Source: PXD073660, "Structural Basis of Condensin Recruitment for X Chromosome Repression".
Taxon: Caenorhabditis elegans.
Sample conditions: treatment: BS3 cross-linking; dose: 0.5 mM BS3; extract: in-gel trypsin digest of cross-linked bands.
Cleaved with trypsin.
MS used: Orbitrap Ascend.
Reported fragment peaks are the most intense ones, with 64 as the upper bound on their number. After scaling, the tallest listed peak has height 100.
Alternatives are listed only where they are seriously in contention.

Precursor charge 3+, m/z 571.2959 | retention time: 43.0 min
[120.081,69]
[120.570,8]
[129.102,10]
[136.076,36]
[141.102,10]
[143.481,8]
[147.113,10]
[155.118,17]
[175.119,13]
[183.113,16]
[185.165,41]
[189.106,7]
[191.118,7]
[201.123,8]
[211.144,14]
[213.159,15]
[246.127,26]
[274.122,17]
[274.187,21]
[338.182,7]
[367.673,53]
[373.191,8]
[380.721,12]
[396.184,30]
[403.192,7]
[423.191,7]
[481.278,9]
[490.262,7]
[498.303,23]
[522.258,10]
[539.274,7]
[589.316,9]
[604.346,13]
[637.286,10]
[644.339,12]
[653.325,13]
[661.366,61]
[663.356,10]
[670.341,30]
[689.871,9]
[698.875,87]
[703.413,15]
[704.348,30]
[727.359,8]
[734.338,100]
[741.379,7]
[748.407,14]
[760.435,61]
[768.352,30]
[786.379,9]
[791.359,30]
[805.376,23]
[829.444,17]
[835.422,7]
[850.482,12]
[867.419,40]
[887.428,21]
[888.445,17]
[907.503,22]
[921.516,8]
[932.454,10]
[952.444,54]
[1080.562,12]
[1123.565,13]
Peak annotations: y(1) +K 147.113; y(3) +M(+15.99)E 423.191; y(4) +V 522.258; y(5) +D 637.286; y(6) +P 734.338; y(6)++ 367.673; y(7) +A 805.376; y(7)++ 403.192; y(8) +F 952.444; b(4) 498.303; b(5) +Y 661.366; b(6) +V 760.435; b(6)++ 380.721; b(7) +F 907.503; y(1)-H2O 129.102; y(6)-CH4SO 670.341; y(7)-CH4SO 741.379; y(8)-CH4SO 888.445; b(2)-H2O++ 120.081; b(2)-NH3++ 120.570; b(4)-NH3 481.278; b(5)-NH3 644.339; imm. Y 136.076
Assignment: K(+57.02)AIQYVFAPDVM(+15.99)EK (confidence 40%); else (+57.02)-KAIQYVFAPDVM(+15.99)EK (confidence 15%); else none of these (confidence 45%)
Localization is not certain.
Measured neutral mass: 1710.866 Da